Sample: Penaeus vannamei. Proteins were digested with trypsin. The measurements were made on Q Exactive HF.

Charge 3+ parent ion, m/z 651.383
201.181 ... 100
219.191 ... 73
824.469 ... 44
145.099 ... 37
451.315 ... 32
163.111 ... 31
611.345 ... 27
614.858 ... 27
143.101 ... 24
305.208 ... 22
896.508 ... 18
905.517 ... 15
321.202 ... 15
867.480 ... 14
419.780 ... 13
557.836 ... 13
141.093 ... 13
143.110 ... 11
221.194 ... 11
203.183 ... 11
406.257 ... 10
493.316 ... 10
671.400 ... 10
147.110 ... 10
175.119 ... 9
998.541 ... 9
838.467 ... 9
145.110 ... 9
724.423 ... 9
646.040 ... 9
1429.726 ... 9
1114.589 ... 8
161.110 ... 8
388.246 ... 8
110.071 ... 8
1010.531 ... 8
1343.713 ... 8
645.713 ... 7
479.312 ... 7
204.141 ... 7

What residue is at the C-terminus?
It is lysine (K).

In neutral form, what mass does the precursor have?
Taking the proton mass 1.00728 off the m/z and then multiplying by 3 gives 1951.127 Da.

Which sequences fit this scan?
(+304.21)-TK(+304.21)FENLC(+57.02)K(+304.21) (99%)

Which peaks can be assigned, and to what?
451.315 y1 | 611.345 y2 | 724.423 y3 | 838.467 y4 | 1114.589 y6 | 406.257 b1 | 419.780 b2(2+) | 493.316 b3(2+) | 557.836 b4(2+) | 614.858 b5(2+) | 671.400 b6(2+) | 305.208 whole tag